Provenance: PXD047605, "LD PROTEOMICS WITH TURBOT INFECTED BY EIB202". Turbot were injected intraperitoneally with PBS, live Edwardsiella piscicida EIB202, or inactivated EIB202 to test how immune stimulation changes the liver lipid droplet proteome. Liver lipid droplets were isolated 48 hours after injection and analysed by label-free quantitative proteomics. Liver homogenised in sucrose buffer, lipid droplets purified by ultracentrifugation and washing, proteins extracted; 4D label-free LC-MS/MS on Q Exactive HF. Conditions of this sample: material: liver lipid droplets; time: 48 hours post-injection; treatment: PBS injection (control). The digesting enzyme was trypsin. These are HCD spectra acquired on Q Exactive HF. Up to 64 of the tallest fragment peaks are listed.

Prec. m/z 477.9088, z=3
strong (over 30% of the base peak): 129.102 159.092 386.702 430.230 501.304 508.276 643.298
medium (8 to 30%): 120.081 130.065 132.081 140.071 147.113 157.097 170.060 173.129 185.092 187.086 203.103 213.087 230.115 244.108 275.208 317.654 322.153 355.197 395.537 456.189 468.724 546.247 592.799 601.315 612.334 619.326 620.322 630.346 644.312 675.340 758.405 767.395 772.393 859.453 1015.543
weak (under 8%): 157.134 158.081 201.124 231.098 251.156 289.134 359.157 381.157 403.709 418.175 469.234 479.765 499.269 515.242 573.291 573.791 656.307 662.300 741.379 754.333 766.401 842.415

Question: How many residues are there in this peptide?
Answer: Its length is 12 residues.

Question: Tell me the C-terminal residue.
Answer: Lysine, symbol K.

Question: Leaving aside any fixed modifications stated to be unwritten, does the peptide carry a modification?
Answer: No reportable modification.

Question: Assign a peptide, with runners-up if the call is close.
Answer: ETWGVTQEPEKK
Reliability: 0.99

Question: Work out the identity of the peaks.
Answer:
- y1-H2O, 129.102
- y1, 147.113
- GV internal, 157.097
- Imm-W, 159.092
- VT-CO internal, 173.129
- VT internal, 201.124
- a2, 203.103
- b2-H2O, 213.087
- TQ internal, 230.115
- b2, 231.098
- WG internal, 244.108
- y4^2, 251.156
- y2, 275.208
- PEK internal, 355.197
- TQE internal, 359.157
- y7^2, 430.230
- b4-H2O, 456.189
- y8^2, 479.765
- y9-H2O^2, 499.269
- y4, 501.304
- y9^2, 508.276
- y10-NH3^2, 592.799
- y10^2, 601.315
- y5-H2O, 612.334
- y5, 630.346
- b6-H2O, 656.307
- y6-NH3, 741.379
- y6, 758.405
- y7, 859.453
- y9, 1015.543

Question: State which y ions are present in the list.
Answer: y1, y2, y4, y5, y6, y7, y8, y9 and y10.